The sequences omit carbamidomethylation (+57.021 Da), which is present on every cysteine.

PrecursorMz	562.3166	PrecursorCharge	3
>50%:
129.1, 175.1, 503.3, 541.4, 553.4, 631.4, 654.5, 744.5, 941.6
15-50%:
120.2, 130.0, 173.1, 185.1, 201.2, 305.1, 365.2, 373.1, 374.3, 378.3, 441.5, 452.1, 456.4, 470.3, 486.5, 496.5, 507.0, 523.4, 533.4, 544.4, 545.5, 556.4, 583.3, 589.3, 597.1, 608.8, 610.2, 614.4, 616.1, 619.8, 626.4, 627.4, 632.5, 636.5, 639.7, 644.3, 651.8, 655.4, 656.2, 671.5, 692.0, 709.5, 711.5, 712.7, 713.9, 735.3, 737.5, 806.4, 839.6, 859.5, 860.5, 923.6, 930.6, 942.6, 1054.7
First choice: ARLEALTADLQEAKR
Confidence: secure, 99%
Modified residues: none; Formula: C71H125N23O24; Theoretical neutral mass: 1683.9268 Da; Share of listed intensity explained: 43%; Protein: PH domain-containing protein (TGME49_208340, S8GKP6); Residues the ladder does not order: A1-E4
Matched peaks: 941.6 is b_9 | 631.4 is y_5 | 654.5 is b_6 | 175.1 is y_1 | 541.4 is b_5 | 503.3 is y_4 | 744.5 is y_6 | 470.3 is b_4 | 930.6 is y_8 | 632.5 is y_5 M+1 | 942.6 is b_9 M+1 | 556.4 is prec-H2O(3+) | 608.8 is y_11(2+) | 374.3 is y_3 | 1054.7 is b_10 | 655.4 is b_6 M+1 | 378.3 is b_7(2+) | 859.5 is y_7 | 636.5 is b_6-H2O | 692.0 is b_13(2+) | 523.4 is b_5-H2O | 614.4 is y_5-NH3

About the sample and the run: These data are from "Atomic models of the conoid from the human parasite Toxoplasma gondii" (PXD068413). The sample comes from Toxoplasma gondii. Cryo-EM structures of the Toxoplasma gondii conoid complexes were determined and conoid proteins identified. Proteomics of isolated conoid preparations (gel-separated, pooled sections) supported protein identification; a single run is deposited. The digest was prepared with trypsin. Instrument | Orbitrap Eclipse. Fragment masses are of low resolution, good to about 0.5 m/z.